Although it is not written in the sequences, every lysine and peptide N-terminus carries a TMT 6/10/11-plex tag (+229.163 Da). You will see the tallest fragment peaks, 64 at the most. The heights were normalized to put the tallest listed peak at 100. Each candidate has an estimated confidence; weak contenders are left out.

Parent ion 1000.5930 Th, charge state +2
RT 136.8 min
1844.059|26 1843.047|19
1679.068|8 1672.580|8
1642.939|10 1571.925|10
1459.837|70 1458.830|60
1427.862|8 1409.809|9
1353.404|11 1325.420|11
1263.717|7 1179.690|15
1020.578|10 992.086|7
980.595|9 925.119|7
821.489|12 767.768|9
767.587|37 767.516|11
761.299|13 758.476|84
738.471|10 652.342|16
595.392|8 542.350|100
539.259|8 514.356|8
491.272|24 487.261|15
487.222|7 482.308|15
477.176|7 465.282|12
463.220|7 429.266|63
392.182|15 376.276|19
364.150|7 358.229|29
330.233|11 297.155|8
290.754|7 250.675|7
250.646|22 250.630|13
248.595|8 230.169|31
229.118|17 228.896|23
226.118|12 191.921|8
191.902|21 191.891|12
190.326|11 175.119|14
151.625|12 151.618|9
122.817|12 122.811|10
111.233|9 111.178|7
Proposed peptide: QALPVLEAQPELPPLR 0.99
Modified residues: only the fixed ones
Error: +2.3 ppm
Measured neutral mass: 1999.171 Da
Ions assigned: [(542.350, "b3"), (1459.837, "y13 iso1"), (429.266, "b2"), (1458.830, "y13"), (230.169, "whole tag"), (358.229, "b1"), (482.308, "y4"), (1179.690, "b9"), (175.119, "y1"), (465.282, "y4-NH3"), (821.489, "y7"), (330.233, "a1"), (1571.925, "y14"), (1642.939, "y15"), (1020.578, "y9"), (738.471, "b5"), (980.595, "b7"), (297.155, "internal AQP"), (514.356, "a3"), (595.392, "y5")]

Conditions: This one is from Lacticaseibacillus rhamnosus. The sample: strain: BS-Pro-8 (KCTC 15876BP); material: bacterial vesicles (extracellular vesicles and cell-derived vesicles, pooled); method: TMT 6-plex, nano-LC C18, Orbitrap Exploris 480; tmt channels: extracellular vesicles and cell-derived vesicles. The proteins underwent trypsin digestion. Fragmentation used: HCD.